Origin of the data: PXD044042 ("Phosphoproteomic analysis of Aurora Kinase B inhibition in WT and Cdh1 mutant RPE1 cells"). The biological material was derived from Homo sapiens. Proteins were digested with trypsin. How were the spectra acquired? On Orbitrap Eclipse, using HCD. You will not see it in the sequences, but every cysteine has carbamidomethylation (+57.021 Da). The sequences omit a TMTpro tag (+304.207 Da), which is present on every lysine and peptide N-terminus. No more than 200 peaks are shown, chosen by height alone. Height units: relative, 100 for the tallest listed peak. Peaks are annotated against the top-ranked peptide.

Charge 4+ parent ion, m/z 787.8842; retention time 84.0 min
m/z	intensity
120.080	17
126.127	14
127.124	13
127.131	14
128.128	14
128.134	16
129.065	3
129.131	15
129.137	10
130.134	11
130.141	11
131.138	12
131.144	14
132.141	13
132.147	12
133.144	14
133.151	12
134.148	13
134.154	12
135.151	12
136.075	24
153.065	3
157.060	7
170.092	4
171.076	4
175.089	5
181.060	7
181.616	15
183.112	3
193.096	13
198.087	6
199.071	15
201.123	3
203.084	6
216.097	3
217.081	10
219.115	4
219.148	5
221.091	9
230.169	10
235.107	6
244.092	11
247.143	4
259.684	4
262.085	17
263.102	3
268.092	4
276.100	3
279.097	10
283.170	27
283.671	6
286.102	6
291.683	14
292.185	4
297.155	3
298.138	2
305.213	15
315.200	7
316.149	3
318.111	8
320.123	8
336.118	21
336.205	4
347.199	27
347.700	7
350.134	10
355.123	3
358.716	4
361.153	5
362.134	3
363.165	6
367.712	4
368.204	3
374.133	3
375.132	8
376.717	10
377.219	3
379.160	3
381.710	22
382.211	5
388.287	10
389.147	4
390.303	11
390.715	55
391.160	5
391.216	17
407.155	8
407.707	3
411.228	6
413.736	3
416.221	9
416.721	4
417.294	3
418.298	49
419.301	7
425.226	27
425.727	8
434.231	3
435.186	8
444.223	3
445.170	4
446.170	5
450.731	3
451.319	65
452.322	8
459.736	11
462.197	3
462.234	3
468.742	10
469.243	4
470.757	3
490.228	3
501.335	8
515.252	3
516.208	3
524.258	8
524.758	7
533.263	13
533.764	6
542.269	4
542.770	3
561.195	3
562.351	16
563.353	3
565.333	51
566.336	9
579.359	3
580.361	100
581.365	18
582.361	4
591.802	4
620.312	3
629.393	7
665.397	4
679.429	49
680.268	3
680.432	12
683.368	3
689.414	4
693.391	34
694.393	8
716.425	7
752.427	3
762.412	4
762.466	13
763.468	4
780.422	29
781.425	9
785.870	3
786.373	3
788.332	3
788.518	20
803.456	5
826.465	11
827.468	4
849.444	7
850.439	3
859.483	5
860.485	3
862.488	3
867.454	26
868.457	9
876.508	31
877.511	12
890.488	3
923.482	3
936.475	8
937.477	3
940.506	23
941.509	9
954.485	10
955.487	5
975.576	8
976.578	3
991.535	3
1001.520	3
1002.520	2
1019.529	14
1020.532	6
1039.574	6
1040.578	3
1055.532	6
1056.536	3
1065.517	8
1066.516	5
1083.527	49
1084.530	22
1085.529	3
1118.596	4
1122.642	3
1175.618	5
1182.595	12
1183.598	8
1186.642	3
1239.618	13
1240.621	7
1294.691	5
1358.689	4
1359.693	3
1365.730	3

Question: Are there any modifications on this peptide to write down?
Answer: Yes; oxidation on M2 and oxidation on M20.

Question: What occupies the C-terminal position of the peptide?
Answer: Lysine, symbol K.

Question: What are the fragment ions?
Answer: 120.08 imm F; 126.13 reporter ion; 127.12 reporter ion; 127.13 reporter ion; 128.13 reporter ion; 128.13 reporter ion; 129.07 internal AG; 129.13 reporter ion; 129.14 reporter ion; 130.13 reporter ion; 130.14 reporter ion; 131.14 reporter ion; 131.14 reporter ion; 132.14 reporter ion; 132.15 reporter ion; 133.14 reporter ion; 133.15 reporter ion; 134.15 reporter ion; 134.15 reporter ion; 135.15 reporter ion; 136.08 imm Y; 175.09 internal AM-CO; 193.10 internal GY-CO; 198.09 internal QS-H2O; 199.07 internal SE-H2O; 203.08 internal AM; 216.10 internal QS; 217.08 internal SE; 219.15 internal FV-CO; 221.09 internal GY; 235.11 internal DF-CO; 244.09 internal AGD; 247.14 internal FV; 262.09 internal NM[+15.9949]; 263.10 internal DF; 276.10 internal M[+15.9949]Q; 279.10 internal YD; 298.14 internal SEV-H2O; 305.21 tag ion; 316.15 internal SEV; 318.11 internal DAM; 320.12 internal GDF; 336.12 internal GYD; 350.13 internal YDA; 361.15 internal VNM[+15.9949]; 375.13 internal MAGD; 389.15 internal DAMA; 390.30 a1+; 391.16 internal AGDF; 407.16 internal GYDA; 413.74 y4++; 418.30 b1+; 419.30 b1+ isotope; 435.19 internal VGYD; 451.32 y1+; 452.32 y1+ isotope; 470.76 y5++; 501.34 b2-CH4SO+; 562.35 y2-H2O+; 563.35 y2-H2O+ isotope; 565.33 b2+; 566.34 b2+ isotope; 580.36 y2+; 581.37 y2+ isotope; 629.39 b3-CH4SO+; 665.40 a3+; 679.43 y3+; 680.43 y3+ isotope; 693.39 b3+; 694.39 b3+ isotope; 716.43 b4-CH4SO+; 752.43 a4+; 762.41 b4-H2O+; 762.47 y4-CH4SO+; 763.47 y4-CH4SO+ isotope; 780.42 b4+; 781.43 b4+ isotope; 803.46 b5-CH4SO+; 826.47 y4+; 827.47 y4+ isotope; 849.44 b5-H2O+; 867.45 b5+; 868.46 b5+ isotope; 876.51 y5-CH4SO+; 877.51 y5-CH4SO+ isotope; 890.49 b6-CH4SO+; 923.48 y5-NH3+; 936.48 b6-H2O+; 937.48 b6-H2O+ isotope; 940.51 y5+; 941.51 y5+ isotope; 954.49 b6+; 955.49 b6+ isotope; 975.58 y6-CH4SO+; 976.58 y6-CH4SO+ isotope; 1019.53 b7-CH4SO+; 1020.53 b7-CH4SO+ isotope; 1039.57 y6+; 1040.58 y6+ isotope; 1055.53 a7+; 1056.54 a7+ isotope; 1065.52 b7-H2O+; 1066.52 b7-H2O+ isotope; 1083.53 b7+; 1084.53 b7+ isotope; 1085.53 b7+ 2nd isotope; 1118.60 b8-CH4SO+; 1122.64 y7-CH4SO+; 1175.62 b9-CH4SO+; 1182.60 b8+; 1183.60 b8+ isotope; 1186.64 y7+; 1239.62 b9+; 1240.62 b9+ isotope; 1294.69 y9-CH4SO+; 1358.69 y9+; 1359.69 y9+ isotope; 1365.73 y10-CH4SO+

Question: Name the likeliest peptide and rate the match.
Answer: IM[+15.9949]QSSSEVGYDAMAGDFVNM[+15.9949]VEK (confidence 99%)